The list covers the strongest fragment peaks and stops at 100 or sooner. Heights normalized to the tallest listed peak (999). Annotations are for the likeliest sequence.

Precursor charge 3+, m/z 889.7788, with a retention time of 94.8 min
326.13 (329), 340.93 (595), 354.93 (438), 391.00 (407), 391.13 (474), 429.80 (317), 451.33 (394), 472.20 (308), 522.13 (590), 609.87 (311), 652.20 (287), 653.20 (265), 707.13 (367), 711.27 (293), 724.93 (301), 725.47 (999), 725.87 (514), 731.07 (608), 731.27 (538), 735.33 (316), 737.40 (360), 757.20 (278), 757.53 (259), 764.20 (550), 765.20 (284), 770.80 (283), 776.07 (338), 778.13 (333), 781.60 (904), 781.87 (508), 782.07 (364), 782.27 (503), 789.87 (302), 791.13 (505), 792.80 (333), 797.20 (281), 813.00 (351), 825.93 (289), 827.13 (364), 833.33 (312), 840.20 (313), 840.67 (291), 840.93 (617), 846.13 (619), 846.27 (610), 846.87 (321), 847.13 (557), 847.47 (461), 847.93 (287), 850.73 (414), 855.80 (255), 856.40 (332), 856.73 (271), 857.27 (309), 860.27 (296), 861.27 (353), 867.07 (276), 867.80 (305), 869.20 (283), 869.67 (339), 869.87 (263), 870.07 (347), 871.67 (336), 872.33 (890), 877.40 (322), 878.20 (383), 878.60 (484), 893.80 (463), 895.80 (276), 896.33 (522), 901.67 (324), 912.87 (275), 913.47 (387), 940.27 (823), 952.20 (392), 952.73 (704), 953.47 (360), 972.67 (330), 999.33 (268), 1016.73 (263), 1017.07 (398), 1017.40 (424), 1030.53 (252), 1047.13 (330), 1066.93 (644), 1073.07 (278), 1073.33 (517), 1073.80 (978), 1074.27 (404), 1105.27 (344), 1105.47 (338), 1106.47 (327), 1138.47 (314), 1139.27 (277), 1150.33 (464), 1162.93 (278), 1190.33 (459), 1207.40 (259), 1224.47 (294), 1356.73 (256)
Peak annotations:
y3 391.13
y4 522.13
y10^2+ 609.87
b8^2+ 725.47
y11^2+ 731.07
y6 764.20
y6 13C 765.20
b9^2+ 781.87
y13^2+ 840.93
b10^2+ 846.27
y7-17 860.27
y7 877.40
b11^2+ or y14-18^2+ 895.80
b12^2+ 952.73
b13^2+ 1017.07
b14^2+ 1073.80
y9 1105.47
b6 1150.33
b7 1207.40
Ranked matches:
  (+304.21)-DYFEQYGK(+114.03)IEVIEIMTDR - 90%
Elemental formula: C114[13C]7H184N24[15N]2O39S; Error: +1.3 ppm; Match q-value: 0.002; Measured neutral mass: 2666.315 Da; Order not fixed by the main ion series: D1-Q5, T16-R18

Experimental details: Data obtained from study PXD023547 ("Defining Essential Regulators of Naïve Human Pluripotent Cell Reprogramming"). Organism: Homo sapiens. The study identifies regulators of human primed-to-naïve pluripotent stem cell reprogramming using a genome-wide CRISPR screen. The mass spectrometry part uses qPLEX-RIME to compare chromatin-bound interactors of the PRC1.3 subunit PCGF3 in primed cells, primed cells after 48 hours in 5i/L/A reprogramming medium, naïve cells and primed cells lacking PCGF3/5, multiplexed with TMT 16-plex. Recorded for this sample: material: pluripotent stem cell chromatin; extract: anti-PCGF3+5 chromatin immunoprecipitation (RIME). The proteins had been digested by trypsin. MS instrument: Orbitrap Fusion Lumos | fragmentation: CID. Fragment m/z values are accurate only to about 0.5.